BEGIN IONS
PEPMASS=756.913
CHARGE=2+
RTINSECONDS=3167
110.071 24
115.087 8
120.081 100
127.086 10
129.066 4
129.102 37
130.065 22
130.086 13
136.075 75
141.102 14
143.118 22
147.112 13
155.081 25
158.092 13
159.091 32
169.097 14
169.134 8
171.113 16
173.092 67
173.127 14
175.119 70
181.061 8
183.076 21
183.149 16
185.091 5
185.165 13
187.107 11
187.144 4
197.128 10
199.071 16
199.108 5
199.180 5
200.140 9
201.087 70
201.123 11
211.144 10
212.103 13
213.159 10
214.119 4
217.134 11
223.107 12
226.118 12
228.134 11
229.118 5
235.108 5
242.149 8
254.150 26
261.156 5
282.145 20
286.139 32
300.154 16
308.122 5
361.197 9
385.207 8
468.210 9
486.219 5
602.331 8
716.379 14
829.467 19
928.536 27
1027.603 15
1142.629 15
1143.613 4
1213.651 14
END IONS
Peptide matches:
- EAVADVVLNQLWR 99%
Mods: none | Chemical formula: C68H109N19O20 | Theoretical neutral mass: 1511.8096 Da | Bonds covered: 9 of 12 | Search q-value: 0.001 | Residues whose order the peaks leave open: E1-A2, N9-L11
Peak annotations: y1-NH3 (158.092); W immonium (159.091); a2 (173.092); y1 (175.119); b2-H2O (183.076); b2 (201.087); AVA internal (242.149); b3-H2O (282.145); VAD internal (286.139); b3 (300.154); y2 (361.197); VADV internal (385.207); b5-H2O (468.210); b5 (486.219); y5 (716.379); y6 (829.467); y7 (928.536); y8 (1027.603); y9 (1142.629)

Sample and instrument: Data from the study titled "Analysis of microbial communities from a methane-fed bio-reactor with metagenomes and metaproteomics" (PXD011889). Microbial communities from a methane-fed bioreactor using selenate as the electron acceptor were studied to link community members to methane oxidation and selenate reduction. Metagenomes from biological replicates served as the protein database for metaproteomic detection of expressed proteins. Conditions of this sample: organism: bioreactor microbial community (Methylocystis, Pseudoxanthomonas, Meiothermus); treatment: methane with selenate as electron acceptor. The enzyme used for digestion was trypsin. The instrument was Q Exactive Plus, and the fragmentation method was HCD.